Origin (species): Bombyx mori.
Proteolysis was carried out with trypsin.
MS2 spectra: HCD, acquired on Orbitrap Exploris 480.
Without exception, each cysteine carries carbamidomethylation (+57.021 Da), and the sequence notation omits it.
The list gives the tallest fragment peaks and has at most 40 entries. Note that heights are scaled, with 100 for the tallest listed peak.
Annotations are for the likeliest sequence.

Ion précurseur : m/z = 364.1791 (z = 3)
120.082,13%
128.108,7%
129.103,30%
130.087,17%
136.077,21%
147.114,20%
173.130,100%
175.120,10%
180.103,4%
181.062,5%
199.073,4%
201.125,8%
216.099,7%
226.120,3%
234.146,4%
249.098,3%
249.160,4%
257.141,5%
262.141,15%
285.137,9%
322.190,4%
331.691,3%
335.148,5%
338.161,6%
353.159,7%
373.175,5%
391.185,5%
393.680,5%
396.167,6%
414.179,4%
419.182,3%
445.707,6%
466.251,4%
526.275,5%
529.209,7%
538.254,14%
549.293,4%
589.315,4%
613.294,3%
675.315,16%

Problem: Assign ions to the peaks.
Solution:
147.114 → y1
262.141 → y2
391.185 → y3
538.254 → y4
675.315 → y5
338.161 → y5++
445.707 → y7++
201.125 → b2
129.103 → y1-H2O
130.087 → y1-NH3
373.175 → y3-H2O
393.680 → y6-NH3++
173.130 → a2
216.099 → internal-SQ
257.141 → internal-HF-CO
285.137 → internal-HF
335.148 → internal-SQH-H2O
353.159 → internal-SQH
396.167 → internal-HFE-H2O
414.179 → internal-HFE
529.209 → internal-HFED
120.082 → Imm-F

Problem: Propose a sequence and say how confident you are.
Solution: SLSQHFEDK
ID confidence: near certain
Alternative assignments: nothing close

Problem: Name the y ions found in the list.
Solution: y1, y2, y3, y4, y5 and y7.

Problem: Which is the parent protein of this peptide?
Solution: Exportin-2 (A0A8R2ANK0), residues 393 to 401.

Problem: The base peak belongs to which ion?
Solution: The signal at m/z 173.130 corresponds to a2, namely the first 2 residues (SL), charge 1+, minus CO.